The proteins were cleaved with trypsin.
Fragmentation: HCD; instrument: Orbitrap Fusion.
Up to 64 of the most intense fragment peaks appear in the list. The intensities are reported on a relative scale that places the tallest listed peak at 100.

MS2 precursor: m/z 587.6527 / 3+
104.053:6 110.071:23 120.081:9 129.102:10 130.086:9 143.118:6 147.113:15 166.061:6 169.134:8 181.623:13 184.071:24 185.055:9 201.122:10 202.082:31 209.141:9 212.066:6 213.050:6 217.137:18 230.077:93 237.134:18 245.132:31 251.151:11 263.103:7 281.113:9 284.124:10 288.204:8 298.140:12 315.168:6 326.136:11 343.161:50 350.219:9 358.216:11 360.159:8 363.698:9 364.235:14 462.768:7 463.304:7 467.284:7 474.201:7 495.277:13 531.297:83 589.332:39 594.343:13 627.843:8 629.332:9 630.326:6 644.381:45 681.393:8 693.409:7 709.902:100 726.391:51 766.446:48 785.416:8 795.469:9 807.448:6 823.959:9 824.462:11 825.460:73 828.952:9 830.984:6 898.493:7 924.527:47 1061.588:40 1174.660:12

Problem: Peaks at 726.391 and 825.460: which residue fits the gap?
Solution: Spacing 99.069 -> valine (V), residue mass 99.068.

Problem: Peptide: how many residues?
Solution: 16 amino acid residues.

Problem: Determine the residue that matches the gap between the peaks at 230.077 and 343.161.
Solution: The gap is 113.084, which matches leucine or isoleucine (L/I), residue mass 113.084.

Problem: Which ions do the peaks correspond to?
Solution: 104.053: imm M; 110.071: imm H; 129.102: y1-18; 130.086: y1-17; 147.113: y1; 201.122: internal SI; 202.082: a2; 209.141: internal HV-28; 212.066: b2-18; 213.050: b2-17; 217.137: internal IM-28; 230.077: b2; 237.134: internal HV; 245.132: internal IM; 251.151: internal IH; 315.168: a3; 326.136: b3-17; 343.161: b3; 350.219: internal IHV; 358.216: internal IML; 360.159: internal DIM; 363.698: y7^2; 364.235: internal LIH; 462.768: y9^2; 463.304: internal LIHV; 474.201: b4; 495.277: internal MLIH; 531.297: y10^2; 589.332: y6; 644.381: y12^2; 709.902: y13^2; 726.391: y7; 766.446: y14^2; 807.448: y8-18; 823.959: y15^2; 824.462: y15^2 13C; 825.460: y8; 924.527: y9; 1061.588: y10; 1174.660: y11

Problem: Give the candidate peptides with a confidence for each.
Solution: {"NDIMLIHVVHGQGSIK": "confident, 99%"}

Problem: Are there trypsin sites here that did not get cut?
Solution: Missed cleavages: none.